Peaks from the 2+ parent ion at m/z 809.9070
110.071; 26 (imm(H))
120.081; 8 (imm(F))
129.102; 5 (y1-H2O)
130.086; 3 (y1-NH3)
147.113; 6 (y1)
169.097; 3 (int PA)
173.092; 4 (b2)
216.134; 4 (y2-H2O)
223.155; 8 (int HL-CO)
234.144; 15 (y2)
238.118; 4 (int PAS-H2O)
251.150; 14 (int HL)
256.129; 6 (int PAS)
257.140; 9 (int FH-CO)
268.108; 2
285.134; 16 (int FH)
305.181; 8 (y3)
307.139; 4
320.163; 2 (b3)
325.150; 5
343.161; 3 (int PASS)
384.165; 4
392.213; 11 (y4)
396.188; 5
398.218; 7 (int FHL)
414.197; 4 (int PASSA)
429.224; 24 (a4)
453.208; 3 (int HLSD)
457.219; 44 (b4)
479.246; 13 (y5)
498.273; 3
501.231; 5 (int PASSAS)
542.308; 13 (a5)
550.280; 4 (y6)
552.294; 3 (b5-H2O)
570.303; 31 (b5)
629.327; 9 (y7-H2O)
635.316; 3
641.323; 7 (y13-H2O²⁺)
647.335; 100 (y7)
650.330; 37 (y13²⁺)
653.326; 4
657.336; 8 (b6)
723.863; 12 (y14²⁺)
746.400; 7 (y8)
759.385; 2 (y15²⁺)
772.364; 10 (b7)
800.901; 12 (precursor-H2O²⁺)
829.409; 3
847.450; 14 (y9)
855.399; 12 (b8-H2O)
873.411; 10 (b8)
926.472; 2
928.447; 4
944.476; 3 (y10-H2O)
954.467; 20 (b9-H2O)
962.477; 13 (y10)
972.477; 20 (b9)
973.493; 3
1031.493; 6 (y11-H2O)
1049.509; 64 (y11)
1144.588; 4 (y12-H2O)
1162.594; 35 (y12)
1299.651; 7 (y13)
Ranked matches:
1) TAFHLSDTVPASSASK (0.99)
Elemental formula: C70H111N19O25
Matched intensity: 94%
Bonds covered: 15 of 15
Measured neutral mass: 1617.799 Da
Order not fixed by the main ion series: none

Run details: Experimental condition: run type: standard. The experiment used HCD for fragmentation. These are synthetic peptides, not a digest.